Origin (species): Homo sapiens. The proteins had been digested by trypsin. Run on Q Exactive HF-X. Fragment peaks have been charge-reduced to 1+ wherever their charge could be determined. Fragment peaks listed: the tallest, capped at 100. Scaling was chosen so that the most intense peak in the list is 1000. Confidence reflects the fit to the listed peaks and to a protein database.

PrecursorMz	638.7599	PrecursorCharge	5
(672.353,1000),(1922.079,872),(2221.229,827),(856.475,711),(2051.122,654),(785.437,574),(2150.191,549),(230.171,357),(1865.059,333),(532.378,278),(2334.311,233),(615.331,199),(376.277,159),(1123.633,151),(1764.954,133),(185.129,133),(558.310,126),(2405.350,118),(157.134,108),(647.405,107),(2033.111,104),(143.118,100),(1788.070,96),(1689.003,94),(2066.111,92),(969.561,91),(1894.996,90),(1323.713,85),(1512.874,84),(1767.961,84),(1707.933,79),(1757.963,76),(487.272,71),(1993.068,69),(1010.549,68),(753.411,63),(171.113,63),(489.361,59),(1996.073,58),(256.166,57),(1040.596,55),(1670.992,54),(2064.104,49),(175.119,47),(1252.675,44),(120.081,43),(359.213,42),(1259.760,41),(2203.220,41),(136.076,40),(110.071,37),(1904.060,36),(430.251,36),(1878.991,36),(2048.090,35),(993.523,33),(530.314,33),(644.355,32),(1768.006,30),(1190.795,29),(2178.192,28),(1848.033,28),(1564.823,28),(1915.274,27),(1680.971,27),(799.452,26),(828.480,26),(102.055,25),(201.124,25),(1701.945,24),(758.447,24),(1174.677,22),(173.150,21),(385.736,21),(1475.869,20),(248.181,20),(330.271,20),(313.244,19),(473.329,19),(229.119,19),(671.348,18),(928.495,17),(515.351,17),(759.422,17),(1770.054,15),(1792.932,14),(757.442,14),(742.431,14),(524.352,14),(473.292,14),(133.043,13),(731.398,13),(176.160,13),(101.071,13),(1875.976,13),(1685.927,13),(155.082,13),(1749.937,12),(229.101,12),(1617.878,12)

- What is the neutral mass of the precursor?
  Applying (m/z − 1.00728) × 5 yields 3188.763 Da.

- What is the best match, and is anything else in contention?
  1) [+229.1629]-EAGAGGLAIAVEGPSK[+229.1629]AEISFEDRK[+229.1629]: confident, 99%

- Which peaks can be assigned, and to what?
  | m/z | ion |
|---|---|
| 102.055 | imm(E) |
| 120.081 | imm(F) |
| 143.118 | int. GL-CO |
| 155.082 | int. GP |
| 157.134 | int. LA-CO |
| 171.113 | int. GL |
| 185.129 | int. LA |
| 201.124 | int. IS |
| 229.119 | int. VE |
| 230.171 | whole tag |
| 256.166 | int. AIA |
| 359.213 | b1+ |
| 376.277 | y1+ |
| 430.251 | b2+ |
| 487.272 | b3+ |
| 515.351 | y2-NH3+ |
| 530.314 | a4+ |
| 532.378 | y2+ |
| 558.310 | b4+ |
| 615.331 | b5+ |
| 644.355 | a6+ |
| 647.405 | y3+ |
| 672.353 | b6+ |
| 742.431 | int. PSK[+229.1629]AE |
| 757.442 | a7+ |
| 759.422 | y4-NH3+ |
| 785.437 | b7+ |
| 828.480 | a8+ |
| 856.475 | b8+ |
| 969.561 | b9+ |
| 993.523 | y6-NH3+ |
| 1010.549 | y6+ |
| 1040.596 | b10+ |
| 1123.633 | y7+ |
| 1252.675 | y8+ |
| 1323.713 | y9+ |
| 1680.971 | y10+ |
| 1768.006 | y11+ |
| 1848.033 | y12-NH3+ |
| 1865.059 | y12+ |
| 1904.060 | y13-H2O+ |
| 1922.079 | y13+ |
| 2033.111 | y14-H2O+ |
| 2051.122 | y14+ |
| 2150.191 | y15+ |
| 2203.220 | y16-H2O+ |
| 2221.229 | y16+ |
| 2334.311 | y17+ |
| 2405.350 | y18+ |